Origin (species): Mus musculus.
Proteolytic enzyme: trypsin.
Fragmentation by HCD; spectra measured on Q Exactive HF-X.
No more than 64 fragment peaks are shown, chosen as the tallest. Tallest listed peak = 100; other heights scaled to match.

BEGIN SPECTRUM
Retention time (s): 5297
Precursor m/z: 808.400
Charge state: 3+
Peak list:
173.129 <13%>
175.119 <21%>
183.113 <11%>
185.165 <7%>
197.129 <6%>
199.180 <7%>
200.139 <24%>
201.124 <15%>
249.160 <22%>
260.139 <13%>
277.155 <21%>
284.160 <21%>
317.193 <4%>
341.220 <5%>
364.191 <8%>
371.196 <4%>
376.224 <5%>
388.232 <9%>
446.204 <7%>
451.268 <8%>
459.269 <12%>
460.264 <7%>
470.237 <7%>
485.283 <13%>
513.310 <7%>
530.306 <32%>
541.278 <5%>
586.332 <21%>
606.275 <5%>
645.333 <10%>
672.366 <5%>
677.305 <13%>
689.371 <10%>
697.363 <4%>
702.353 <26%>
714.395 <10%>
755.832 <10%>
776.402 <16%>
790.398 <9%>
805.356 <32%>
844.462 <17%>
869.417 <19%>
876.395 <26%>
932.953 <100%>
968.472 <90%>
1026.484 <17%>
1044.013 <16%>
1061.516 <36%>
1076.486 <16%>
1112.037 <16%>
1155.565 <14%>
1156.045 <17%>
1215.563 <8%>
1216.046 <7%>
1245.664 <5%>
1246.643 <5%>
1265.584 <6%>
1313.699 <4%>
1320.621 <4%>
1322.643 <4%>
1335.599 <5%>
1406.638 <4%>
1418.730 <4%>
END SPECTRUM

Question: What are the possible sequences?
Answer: LSTWAGALLRDYAEACGDAAAAAR, probability 0.99

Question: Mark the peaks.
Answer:
mz,ion
932.95,y19 2+
968.47,y20 2+
1061.52,y21 2+
530.31,y6
805.36,y9
702.35,y8
876.40,y10
284.16,b3-H2O
175.12,y1
1076.49,y12
1112.04,y22 2+
201.12,b2
1155.57,y23 2+
173.13,a2
459.27,y5
183.11,b2-H2O
755.83,y15 2+
645.33,y7
388.23,y4
470.24,b4-H2O
446.20,internal STWA
541.28,b5-H2O
317.19,y3
1418.73,b13

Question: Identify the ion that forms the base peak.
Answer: The identity of the m/z 932.953 peak is y19 2+: the last 19 residues (GALLRDYAEACGDAAAAAR), charge 2+.